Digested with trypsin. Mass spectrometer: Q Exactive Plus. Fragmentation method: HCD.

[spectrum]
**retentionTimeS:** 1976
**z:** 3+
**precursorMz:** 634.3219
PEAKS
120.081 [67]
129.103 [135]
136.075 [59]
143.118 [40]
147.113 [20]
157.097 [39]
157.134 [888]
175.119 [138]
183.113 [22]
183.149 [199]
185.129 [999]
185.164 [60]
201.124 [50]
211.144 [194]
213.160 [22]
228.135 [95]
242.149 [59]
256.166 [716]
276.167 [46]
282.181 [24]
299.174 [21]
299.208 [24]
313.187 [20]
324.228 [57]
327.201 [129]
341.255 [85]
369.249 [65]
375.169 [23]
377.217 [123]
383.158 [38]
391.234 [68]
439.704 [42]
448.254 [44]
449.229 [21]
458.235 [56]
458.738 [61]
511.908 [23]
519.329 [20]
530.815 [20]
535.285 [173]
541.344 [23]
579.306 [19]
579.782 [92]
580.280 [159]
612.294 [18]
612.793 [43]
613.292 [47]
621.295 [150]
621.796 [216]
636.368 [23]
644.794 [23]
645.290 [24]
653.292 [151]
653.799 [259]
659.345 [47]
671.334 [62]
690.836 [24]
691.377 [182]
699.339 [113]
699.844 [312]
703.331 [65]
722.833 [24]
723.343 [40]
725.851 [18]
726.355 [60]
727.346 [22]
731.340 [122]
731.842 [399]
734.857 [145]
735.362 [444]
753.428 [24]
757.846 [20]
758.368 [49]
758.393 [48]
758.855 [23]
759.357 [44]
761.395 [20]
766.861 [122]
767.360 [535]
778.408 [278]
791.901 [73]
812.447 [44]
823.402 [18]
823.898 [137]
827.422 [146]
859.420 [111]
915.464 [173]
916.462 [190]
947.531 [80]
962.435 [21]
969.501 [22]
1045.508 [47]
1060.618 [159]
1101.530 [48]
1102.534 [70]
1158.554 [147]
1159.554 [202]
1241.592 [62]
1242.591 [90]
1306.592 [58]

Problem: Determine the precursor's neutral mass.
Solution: M = (m/z − 1.00728) × 3 = 1899.944 Da.

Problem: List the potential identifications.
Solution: ALAIAGVM[Oxidation]GGEHSGVSATTR (99%)

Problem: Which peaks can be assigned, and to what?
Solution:
  185.13 b(2)
  157.13 a(2)
  256.17 b(3)
  778.41 y(8)
  621.80 y(13)-CH4SO++ M+1
  1159.55 y(12) M+1
  916.46 y(9) M+1
  691.38 y(7)
  535.29 y(5)
  915.46 y(9)
  653.29 y(13)++
  621.30 y(13)-CH4SO++
  1158.55 y(12)
  734.86 y(16)-CH4SO++
  175.12 y(1)
  129.10 int. GV-CO
  377.22 y(3)
  731.34 y(15)++
  766.86 y(16)++
  699.34 y(15)-CH4SO++
  228.14 int. AGV
  579.78 y(12)++
  1242.59 y(13)-CH4SO M+1
  341.26 a(4)
  369.25 b(4)
  1241.59 y(13)-CH4SO
  458.74 y(9)++ M+1
  242.15 int. IAG
  458.24 y(9)++
  1101.53 y(11)
  276.17 y(2)
  448.25 y(4)
  157.10 int. GV
  722.83 y(15)-NH3++
  375.17 int. AGVM[Oxidation]
  449.23 y(9)-H2O++
  313.19 int. AIAG
  757.85 y(16)-H2O++
  823.40 y(17)++

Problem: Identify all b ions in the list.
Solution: b2, b3 and b4.